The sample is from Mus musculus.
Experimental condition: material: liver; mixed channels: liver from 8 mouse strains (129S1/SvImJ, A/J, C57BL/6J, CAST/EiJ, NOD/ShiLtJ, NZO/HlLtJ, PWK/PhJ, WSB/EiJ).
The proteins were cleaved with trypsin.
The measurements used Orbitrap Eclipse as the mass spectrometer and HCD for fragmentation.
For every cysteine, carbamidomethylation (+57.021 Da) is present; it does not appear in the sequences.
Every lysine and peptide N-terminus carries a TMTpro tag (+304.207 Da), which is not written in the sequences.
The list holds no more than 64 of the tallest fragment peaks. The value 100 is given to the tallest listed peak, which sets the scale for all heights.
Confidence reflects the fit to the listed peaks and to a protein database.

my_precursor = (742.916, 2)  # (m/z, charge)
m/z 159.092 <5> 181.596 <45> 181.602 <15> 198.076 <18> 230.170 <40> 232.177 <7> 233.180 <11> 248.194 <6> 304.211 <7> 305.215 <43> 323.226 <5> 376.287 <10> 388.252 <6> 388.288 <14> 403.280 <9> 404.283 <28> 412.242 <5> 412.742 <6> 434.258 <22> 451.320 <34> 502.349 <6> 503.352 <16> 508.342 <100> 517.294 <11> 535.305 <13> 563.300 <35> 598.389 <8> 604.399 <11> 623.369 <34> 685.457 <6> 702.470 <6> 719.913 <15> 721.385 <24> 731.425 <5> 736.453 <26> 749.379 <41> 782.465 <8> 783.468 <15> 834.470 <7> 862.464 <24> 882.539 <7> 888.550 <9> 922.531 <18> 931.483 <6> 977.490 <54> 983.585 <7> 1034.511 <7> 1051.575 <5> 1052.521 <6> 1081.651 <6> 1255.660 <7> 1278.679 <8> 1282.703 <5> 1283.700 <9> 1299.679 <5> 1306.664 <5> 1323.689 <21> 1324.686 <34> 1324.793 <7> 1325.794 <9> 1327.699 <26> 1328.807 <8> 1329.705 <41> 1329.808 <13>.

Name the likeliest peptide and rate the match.
T[Formyl]EWLDGK
Confidence: high, 90%
Close rivals: none close

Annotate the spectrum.
* 159.092 = imm(W)
* 305.215 = whole tag
* 434.258 = b1+
* 451.320 = y1+
* 508.342 = y2+
* 535.305 = a2+
* 563.300 = b2+
* 623.369 = y3+
* 721.385 = a3+
* 736.453 = y4+
* 749.379 = b3+
* 834.470 = a4+
* 862.464 = b4+
* 922.531 = y5+
* 977.490 = b5+
* 1034.511 = b6+
* 1051.575 = y6+